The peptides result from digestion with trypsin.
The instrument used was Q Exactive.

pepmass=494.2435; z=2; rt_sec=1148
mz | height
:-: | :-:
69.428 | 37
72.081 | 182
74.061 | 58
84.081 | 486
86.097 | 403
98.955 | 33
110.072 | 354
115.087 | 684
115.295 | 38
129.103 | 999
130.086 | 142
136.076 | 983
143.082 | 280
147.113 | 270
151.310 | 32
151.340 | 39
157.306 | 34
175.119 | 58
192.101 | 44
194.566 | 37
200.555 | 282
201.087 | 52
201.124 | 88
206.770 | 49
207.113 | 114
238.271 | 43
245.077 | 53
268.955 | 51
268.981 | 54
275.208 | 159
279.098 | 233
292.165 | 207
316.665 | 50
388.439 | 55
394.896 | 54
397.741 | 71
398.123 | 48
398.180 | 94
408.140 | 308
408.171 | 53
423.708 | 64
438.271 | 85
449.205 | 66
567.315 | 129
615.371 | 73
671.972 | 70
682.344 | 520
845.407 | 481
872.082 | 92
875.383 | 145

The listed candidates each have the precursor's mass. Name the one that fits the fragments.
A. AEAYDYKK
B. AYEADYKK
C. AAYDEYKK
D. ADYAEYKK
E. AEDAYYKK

Pick C, AAYDEYKK.

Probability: 99%
Peak annotations: y(1) (147.11) | y(2) (275.21) | y(3) (438.27) | y(4) (567.32) | y(5) (682.34) | y(6) (845.41) | b(2) (143.08) | y(1)-H2O (129.10) | y(1)-NH3 (130.09) | a(2) (115.09) | int DE (245.08) | int YD (279.10) | int YK (292.17) | int YDE (408.14) | imm(K-NH3) (84.08) | imm(Y) (136.08)